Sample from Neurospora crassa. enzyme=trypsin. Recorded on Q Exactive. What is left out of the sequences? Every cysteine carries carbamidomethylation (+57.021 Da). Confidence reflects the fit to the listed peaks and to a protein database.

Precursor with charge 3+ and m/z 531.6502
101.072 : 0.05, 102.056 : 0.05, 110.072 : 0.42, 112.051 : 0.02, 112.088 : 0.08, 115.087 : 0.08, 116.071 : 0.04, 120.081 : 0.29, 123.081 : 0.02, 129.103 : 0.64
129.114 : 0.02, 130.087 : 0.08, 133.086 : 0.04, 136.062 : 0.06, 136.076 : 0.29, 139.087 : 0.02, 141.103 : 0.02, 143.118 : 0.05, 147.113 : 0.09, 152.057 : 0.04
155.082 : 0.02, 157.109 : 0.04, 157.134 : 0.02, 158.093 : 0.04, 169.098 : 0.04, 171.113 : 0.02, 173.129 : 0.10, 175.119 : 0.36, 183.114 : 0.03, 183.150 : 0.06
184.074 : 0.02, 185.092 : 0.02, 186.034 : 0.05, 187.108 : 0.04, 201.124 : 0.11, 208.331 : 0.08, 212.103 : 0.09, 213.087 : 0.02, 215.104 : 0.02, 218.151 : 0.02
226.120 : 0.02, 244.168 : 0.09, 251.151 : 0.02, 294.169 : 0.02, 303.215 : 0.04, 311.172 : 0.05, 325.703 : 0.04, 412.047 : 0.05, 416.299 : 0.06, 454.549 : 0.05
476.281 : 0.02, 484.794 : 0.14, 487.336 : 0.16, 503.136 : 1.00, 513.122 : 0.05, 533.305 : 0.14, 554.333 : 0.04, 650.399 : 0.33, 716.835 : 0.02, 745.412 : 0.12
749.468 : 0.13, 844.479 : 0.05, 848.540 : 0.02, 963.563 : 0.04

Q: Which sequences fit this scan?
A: KTVTSLDVVYALKR [near certain]

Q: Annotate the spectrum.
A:
y1	175.119
y5	650.399
immonium Y	136.076
y4	487.336
y6	749.468
b7	745.412
immonium R-NH3	112.088
y3	416.299
b8	844.479
y5++	325.703
y8	963.563
y1-NH3	158.093
y2	303.215
y1-H2O	157.109
y7	848.540
immonium R	129.114